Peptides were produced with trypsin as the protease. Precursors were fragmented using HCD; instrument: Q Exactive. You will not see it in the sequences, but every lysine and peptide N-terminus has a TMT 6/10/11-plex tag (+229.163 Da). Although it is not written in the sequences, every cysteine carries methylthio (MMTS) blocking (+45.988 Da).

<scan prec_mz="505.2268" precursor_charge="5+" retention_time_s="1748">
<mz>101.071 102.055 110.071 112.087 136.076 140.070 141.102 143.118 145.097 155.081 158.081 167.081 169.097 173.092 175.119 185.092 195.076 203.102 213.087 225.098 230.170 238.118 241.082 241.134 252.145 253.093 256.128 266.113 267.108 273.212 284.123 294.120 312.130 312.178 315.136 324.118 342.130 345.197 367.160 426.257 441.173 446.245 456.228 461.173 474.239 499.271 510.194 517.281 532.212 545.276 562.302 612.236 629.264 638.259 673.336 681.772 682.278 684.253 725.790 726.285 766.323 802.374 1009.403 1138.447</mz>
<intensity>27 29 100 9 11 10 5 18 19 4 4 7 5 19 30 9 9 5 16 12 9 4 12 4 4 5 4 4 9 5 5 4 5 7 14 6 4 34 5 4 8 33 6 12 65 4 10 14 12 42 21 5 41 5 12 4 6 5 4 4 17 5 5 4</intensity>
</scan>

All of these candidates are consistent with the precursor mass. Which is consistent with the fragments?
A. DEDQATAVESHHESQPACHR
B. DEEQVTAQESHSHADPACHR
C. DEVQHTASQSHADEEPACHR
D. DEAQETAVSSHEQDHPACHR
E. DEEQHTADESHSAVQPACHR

Option D, DEAQETAVSSHEQDHPACHR. b and y ions matched: 8 for A, 8 for B, 8 for C, 17 for D and 8 for E.

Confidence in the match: very high
Annotation:
101.071 → imm. Q
102.055 → imm. E
110.071 → imm. H
112.087 → imm. R-NH3
141.102 → int. PA-CO
145.097 → int. TA-CO
155.081 → int. TA-H2O
169.097 → int. PA
173.092 → int. TA
175.119 → y_1
225.098 → int. SH
230.170 → cleaved tag
253.093 → int. DH
267.108 → int. HE
294.120 → int. SSH-H2O
312.130 → int. SSH
312.178 → y_2
315.136 → y_5²⁺
345.197 → b_1
441.173 → y_7²⁺
446.245 → a_2
456.228 → b_2-H2O
461.173 → y_3
474.239 → b_2
510.194 → int. HEQD
517.281 → a_3
532.212 → y_4
545.276 → b_3
612.236 → y_5-NH3
629.264 → y_5
638.259 → y_10²⁺
673.336 → b_4
681.772 → y_11²⁺
682.278 → y_11²⁺ iso1
766.323 → y_6
802.374 → b_5
1009.403 → y_8
1138.447 → y_9